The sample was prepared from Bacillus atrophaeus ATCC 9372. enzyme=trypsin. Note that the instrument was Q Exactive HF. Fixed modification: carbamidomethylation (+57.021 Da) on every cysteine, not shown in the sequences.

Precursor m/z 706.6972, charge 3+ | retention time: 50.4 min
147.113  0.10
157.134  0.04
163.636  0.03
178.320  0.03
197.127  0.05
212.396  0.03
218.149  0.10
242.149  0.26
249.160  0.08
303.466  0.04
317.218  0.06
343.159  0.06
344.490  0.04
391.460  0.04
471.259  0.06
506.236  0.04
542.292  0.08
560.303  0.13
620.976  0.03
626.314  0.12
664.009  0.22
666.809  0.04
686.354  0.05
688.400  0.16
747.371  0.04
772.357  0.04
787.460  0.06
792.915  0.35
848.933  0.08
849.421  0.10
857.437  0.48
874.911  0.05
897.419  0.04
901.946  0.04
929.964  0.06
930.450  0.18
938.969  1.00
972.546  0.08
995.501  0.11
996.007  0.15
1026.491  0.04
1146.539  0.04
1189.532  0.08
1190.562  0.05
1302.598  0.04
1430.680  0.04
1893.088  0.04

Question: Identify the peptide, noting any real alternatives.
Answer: {"GAIYEGRPNGMNAVKNEVAK": 0.99}

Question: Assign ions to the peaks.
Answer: y17^2 = 938.969, y16^2 = 857.437, y15^2 = 792.915, b3 = 242.149, y18^3 = 664.009, y17-NH3^2 = 930.450, y6 = 688.400, y18^2 M+1 = 996.007, y5 = 560.303, y17^3 = 626.314, y18^2 = 995.501, y1 = 147.113, y2 = 218.149, y5-H2O = 542.292, y9 = 972.546, y3 = 317.218, y17-H2O^2 = 929.964, y7 = 787.460, internal NEV = 343.159, internal VKNE = 471.259, y13^2 = 686.354, b14 = 1430.680, b7 = 747.371, b11 = 1146.539, internal YEGR = 506.236